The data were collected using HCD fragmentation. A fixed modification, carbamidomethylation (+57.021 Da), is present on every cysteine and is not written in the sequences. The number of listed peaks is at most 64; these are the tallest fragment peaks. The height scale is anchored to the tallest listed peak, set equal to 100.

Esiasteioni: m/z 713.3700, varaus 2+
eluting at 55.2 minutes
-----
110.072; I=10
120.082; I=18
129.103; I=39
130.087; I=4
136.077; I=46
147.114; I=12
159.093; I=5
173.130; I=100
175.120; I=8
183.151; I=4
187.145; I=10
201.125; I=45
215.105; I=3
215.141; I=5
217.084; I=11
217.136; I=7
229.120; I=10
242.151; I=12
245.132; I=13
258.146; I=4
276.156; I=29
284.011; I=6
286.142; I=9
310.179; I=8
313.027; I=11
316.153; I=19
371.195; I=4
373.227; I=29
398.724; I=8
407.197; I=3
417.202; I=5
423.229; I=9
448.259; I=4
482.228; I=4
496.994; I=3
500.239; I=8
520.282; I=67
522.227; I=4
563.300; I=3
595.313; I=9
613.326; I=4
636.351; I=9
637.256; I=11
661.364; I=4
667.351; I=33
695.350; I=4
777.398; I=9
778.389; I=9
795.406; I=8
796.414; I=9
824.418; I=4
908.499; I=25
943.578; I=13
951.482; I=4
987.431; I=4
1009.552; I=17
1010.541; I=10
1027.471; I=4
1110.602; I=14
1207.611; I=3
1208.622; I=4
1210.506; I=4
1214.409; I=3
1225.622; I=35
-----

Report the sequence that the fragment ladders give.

Precursor at m/z 713.3700 and 2+, hence neutral mass 1424.725 Da.

Series: y; read from: C-terminus; start: water plus a proton (19.018):
y2 276.156: +257.138 = a gap consistent with E + K, or R + T
y3 423.229: +147.073 = F
y4 520.282: +97.053 = P
y5 667.351: +147.069 = F
y6 795.406: +128.055 = Q
y7 908.499: +113.093 = L/I
y8 1009.552: +101.053 = T
y9 1110.602: +101.050 = T
y10 1225.622: +115.020 = D
From the final y ion to the full peptide (MH+): 200.11 = a gap consistent with L/I + S, or T + V

b ladder, read from the N-terminal end, beginning with a proton (1.007):
b2 201.125: +200.118 = a gap consistent with L/I + S, or T + V
b3 316.153: +115.028 = D
b4 417.202: +101.049 = T

Together the steps give [200.118 Da]DTTLQFPF[257.138 Da], with each open stretch written as its mass. Leu and Ile weigh the same, so both are written L.

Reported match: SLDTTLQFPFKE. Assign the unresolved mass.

200.118 = SL (calculated 200.116)
257.138 = KE (calculated 257.138)
The peptide's calculated mass is 1424.719 Da.

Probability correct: 99%
Peak labels: imm(F) (120.082) | a2 (173.130) | int(TL-CO) (187.145) | b2 (201.125) | int(TL) (215.141) | int(DT) (217.084) | int(FP-CO) (217.136) | int(LD) (229.120) | int(LQ) (242.151) | int(FP) (245.132) | y2-H2O (258.146) | y2 (276.156) | b3 (316.153) | int(PFK) (373.227) | b4 (417.202) | y3 (423.229) | b5-H2O (500.239) | y4 (520.282) | b6-H2O (613.326) | y5 (667.351) | y6-H2O (777.398) | y6-NH3 (778.389) | y6 (795.406) | y7 (908.499) | y8 (1009.552) | y9 (1110.602) | y10-H2O (1207.611) | y10-H2O isotope (1208.622) | y10 (1225.622)